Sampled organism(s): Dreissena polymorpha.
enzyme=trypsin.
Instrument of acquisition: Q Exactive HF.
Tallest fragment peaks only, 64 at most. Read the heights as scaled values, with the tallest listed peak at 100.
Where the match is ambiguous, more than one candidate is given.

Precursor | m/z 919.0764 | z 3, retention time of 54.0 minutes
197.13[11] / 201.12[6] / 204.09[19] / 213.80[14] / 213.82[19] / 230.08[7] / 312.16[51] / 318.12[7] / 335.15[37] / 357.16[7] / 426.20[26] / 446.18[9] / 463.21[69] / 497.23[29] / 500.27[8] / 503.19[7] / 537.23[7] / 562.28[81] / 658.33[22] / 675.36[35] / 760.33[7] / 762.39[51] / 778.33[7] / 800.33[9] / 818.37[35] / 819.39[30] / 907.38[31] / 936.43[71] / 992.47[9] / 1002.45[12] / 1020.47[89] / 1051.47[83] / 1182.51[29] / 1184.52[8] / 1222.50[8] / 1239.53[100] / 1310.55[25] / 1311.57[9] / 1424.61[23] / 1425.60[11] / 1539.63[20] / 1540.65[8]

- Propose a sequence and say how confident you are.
  TTC[+57.0215]GTKEEIPVDNAGMDC[+71.0371]SIVQC[+57.0215]R
ID confidence: fairly confident, 90%
Close rivals: -

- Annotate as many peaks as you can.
  335.15 [y2 +C[+57.0215]R], 463.21 [y3 +Q], 562.28 [y4 +V], 675.36 [y5 +I], 762.39 [y6 +S], 936.43 [y7 +C[+71.0371]], 1051.47 [y8 +D], 1182.51 [y9 +M], 1239.53 [y10 +G], 1424.61 [y12 +NA], 1539.63 [y13 +D], 907.38 [b8], 1020.47 [b9 +I], 318.12 [y2-NH3], 446.18 [y3-NH3], 658.33 [y5-NH3], 1222.50 [y10-NH3], 503.19 [b5-H2O], 760.33 [b7-H2O], 1002.45 [b9-H2O], 992.47 [a9], 197.13 [internal PV], 201.12 [internal SI], 230.08 [internal DN], 312.16 [internal PVD], 426.20 [internal PVDN], 497.23 [internal PVDNA], 500.27 [internal KEEI]

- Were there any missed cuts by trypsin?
  n = 1; after K6.

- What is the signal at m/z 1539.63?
  m/z 1539.63 is y13: the last 13 residues (DNAGMDCSIVQCR), charge 1+.